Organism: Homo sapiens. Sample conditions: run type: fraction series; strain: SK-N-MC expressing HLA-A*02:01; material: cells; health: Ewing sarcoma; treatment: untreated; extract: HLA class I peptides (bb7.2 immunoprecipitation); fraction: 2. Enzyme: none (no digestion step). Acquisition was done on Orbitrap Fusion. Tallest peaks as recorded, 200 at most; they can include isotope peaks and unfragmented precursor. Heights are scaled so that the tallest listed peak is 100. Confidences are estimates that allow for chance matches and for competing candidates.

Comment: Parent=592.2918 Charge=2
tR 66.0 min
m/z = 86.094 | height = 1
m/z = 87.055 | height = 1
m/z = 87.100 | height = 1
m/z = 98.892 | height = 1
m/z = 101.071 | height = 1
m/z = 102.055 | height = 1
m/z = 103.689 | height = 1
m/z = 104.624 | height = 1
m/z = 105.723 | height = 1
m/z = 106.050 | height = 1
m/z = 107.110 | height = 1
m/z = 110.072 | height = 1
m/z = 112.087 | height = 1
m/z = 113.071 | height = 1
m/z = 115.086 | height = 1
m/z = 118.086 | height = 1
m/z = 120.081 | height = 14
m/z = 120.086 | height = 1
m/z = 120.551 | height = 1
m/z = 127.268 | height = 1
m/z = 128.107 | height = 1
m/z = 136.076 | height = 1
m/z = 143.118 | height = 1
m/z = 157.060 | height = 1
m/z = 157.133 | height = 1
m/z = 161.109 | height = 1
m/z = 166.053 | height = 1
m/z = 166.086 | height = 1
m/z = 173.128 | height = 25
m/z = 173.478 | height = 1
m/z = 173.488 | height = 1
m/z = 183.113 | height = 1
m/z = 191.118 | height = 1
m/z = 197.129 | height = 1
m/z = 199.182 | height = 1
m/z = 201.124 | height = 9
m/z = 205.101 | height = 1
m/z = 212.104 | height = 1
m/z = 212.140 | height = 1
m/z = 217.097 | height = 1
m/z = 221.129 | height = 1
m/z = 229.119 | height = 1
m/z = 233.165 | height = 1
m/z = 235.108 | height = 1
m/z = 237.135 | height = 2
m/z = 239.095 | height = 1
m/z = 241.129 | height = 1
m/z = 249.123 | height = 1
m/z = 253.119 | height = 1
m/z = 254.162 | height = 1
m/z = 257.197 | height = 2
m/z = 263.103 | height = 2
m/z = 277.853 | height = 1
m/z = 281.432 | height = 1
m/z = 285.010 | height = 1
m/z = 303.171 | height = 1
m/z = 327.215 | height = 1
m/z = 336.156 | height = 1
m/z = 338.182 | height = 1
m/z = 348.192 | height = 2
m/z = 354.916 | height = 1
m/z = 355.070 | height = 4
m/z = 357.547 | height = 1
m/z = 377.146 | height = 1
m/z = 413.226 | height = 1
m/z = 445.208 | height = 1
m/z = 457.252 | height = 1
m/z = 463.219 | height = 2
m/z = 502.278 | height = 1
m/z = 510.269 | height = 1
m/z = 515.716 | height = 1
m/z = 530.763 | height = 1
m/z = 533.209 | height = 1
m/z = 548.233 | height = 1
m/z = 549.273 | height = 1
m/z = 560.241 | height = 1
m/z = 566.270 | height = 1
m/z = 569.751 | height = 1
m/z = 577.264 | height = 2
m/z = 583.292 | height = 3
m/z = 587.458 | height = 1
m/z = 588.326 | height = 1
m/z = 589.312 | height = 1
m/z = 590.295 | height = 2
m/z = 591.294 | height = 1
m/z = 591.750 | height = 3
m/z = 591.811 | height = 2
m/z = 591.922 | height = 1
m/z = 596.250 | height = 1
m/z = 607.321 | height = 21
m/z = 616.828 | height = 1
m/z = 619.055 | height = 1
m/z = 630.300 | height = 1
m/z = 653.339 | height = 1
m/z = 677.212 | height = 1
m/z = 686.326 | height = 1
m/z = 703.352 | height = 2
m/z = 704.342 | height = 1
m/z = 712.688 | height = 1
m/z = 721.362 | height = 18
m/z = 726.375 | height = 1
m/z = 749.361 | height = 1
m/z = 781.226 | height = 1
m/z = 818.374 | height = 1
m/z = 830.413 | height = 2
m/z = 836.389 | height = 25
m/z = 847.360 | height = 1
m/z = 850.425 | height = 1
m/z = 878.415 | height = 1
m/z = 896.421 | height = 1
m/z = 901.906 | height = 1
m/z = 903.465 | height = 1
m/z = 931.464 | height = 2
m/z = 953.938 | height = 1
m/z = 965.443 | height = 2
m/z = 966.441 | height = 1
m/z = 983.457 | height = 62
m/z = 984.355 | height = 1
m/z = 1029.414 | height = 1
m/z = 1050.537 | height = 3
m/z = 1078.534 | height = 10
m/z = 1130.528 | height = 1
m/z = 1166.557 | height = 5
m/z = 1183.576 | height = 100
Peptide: SLFDNPRTFS, secure, 99%
Modified residues: none | Molecular formula: C53H78N14O17 | Calculated monoisotopic mass: 1182.5669 Da | Precursor mass error: +1.8 ppm | Cleavages seen: 8 of 9 | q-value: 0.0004 | Protein match: ATP-dependent DNA helicase DDX31 (DDX31, Q9H8H2) | Protein positions: 112-121 | Protein's organism: Homo sapiens | Observed mass: 1182.569 Da
Annotated peaks: 106.050 [y1] | 253.119 [y2] | 510.269 [y4] | 607.321 [y5] | 721.362 [y6] | 836.389 [y7] | 983.457 [y8] | 201.124 [b2] | 348.192 [b3] | 463.219 [b4] | 577.264 [b5] | 830.413 [b7] | 931.464 [b8] | 1078.534 [b9] | 235.108 [y2-H2O] | 336.156 [y3-H2O] | 589.312 [y5-H2O] | 590.295 [y5-NH3] | 703.352 [y6-H2O] | 704.342 [y6-NH3] | 818.374 [y7-H2O] | 965.443 [y8-H2O] | 183.113 [b2-H2O] | 445.208 [b4-H2O] | 560.241 [b5-NH3] | 530.763 [b9-H2O++] | 173.128 [a2] | 903.465 [a8] | 1050.537 [a9] | 583.292 [precursor-H2O++] | 1183.576 [precursor] | 212.104 [NP internal] | 221.129 [TF-CO internal] | 249.123 [TF internal] | 254.162 [PR internal] | 263.103 [FD internal] | 377.146 [FDN internal] | 502.278 [PRTF internal] | 87.055 [imm. N] | 112.087 [imm. R-NH3] | 120.081 [imm. F] | 591.294 [y5-NH3 isotope] | 966.441 [y8-H2O isotope]